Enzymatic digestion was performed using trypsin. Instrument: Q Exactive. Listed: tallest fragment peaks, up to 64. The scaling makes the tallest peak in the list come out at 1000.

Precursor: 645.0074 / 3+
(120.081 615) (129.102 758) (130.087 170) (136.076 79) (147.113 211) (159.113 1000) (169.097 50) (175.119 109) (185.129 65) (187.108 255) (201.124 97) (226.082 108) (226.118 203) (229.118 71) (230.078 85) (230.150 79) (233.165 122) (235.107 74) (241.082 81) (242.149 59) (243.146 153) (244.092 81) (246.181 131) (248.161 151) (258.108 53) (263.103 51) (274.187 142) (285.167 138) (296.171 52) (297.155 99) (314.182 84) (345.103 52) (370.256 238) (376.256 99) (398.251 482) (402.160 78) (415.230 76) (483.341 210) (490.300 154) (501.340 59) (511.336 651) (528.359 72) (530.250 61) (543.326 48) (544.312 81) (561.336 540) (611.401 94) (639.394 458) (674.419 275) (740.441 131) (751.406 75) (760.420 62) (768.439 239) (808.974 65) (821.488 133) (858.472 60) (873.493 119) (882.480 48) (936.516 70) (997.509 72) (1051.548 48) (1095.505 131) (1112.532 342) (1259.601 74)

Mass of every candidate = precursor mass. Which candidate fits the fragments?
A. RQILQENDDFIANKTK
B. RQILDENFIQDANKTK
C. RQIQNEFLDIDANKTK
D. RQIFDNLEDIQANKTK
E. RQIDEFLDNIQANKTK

(A)
Matched fragment ions of the b and y series: 18 for A, 8 for B, 7 for C, 7 for D and 7 for E.

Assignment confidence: 0.99
Labelled peaks: 129.102 -> y1-H2O+; 511.336 -> b4+; 120.081 -> immonium F; 561.336 -> y5+; 398.251 -> b3+; 639.394 -> b5+; 1112.532 -> b9+; 674.419 -> y6+; 768.439 -> b6+; 370.256 -> a3+; 147.113 -> y1+; 483.341 -> a4+; 130.087 -> y1-NH3+; 490.300 -> y4+; 243.146 -> internal NK; 248.161 -> y2+; 285.167 -> b2+; 821.488 -> y7+; 740.441 -> a6+; 1095.505 -> b9-NH3+; 226.082 -> internal EN-H2O; 376.256 -> y3+; 611.401 -> a5+; 230.078 -> internal ND; 314.182 -> internal ANK; 244.092 -> internal EN; 544.312 -> y5-NH3+; 230.150 -> y2-H2O+; 415.230 -> internal ANKT; 751.406 -> b6-NH3+; 1259.601 -> b10+; 235.107 -> internal DF-CO; 997.509 -> b8+; 936.516 -> y8+; 185.129 -> internal IA; 242.149 -> internal QI; 258.108 -> internal QE; 345.103 -> internal NDD; 263.103 -> internal DF; 1051.548 -> y9+; 543.326 -> y5-H2O+; 882.480 -> b7+